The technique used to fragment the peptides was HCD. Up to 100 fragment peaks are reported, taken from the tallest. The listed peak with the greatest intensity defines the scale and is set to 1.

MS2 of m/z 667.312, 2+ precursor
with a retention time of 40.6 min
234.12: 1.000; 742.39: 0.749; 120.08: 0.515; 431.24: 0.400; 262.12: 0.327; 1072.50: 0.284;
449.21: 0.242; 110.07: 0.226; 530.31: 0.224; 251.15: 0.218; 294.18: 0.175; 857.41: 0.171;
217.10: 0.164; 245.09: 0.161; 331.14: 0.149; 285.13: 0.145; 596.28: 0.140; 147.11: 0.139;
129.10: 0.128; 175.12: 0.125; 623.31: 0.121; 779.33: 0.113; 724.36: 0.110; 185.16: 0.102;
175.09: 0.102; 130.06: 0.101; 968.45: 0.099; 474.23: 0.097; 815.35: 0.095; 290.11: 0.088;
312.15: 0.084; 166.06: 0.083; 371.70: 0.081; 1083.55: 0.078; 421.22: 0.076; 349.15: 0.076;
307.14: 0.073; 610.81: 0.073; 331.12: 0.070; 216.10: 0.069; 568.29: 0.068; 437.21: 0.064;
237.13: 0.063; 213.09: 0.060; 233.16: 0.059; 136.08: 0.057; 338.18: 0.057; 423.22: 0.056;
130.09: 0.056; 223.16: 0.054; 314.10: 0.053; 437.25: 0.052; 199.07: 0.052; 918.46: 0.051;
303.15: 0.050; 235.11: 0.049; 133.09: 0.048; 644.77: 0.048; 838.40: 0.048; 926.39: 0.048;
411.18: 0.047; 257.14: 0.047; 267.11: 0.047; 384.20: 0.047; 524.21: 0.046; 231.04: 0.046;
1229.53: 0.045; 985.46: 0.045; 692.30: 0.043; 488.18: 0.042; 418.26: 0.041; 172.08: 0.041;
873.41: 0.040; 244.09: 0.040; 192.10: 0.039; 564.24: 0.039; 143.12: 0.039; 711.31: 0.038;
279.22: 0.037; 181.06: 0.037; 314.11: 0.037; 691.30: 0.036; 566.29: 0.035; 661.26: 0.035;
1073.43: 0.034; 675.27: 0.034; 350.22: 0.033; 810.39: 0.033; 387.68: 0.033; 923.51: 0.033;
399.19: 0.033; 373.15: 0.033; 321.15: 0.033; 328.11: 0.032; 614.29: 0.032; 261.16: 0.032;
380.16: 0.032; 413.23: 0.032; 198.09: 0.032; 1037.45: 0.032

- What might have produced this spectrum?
  NFSQDPDVHFK, 99%

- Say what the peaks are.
  a2: 234.12
y6: 742.39
immonium F: 120.08
y3: 431.24
b2: 262.12
y9: 1072.50
internal-PDVH: 449.21
immonium H: 110.07
y4: 530.31
y2: 294.18
y7: 857.41
internal-FS-H2O: 217.10
b2-NH3: 245.09
b3-H2O: 331.14
internal-HF: 285.13
internal-PDVHF: 596.28
y1: 147.11
y1-H2O: 129.10
y8-NH3: 968.45
internal-PDV: 312.15
y6^2+: 371.70
b3: 349.15
internal-SQD: 331.12
internal-SQ: 216.10
internal-VH: 237.13
internal-DP: 213.09
y1-NH3: 130.09
internal-FS: 235.11
internal-HF-CO: 257.14
internal-VHF: 384.20
y8: 985.46
internal-QD: 244.09
a3: 321.15
internal-DPD: 328.11
y3-H2O: 413.23
internal-SQ-H2O: 198.09

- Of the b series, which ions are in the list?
  b2 and b3.

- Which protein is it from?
  Clathrin heavy chain 1 (CLTC, Q00610), residues 720 to 730.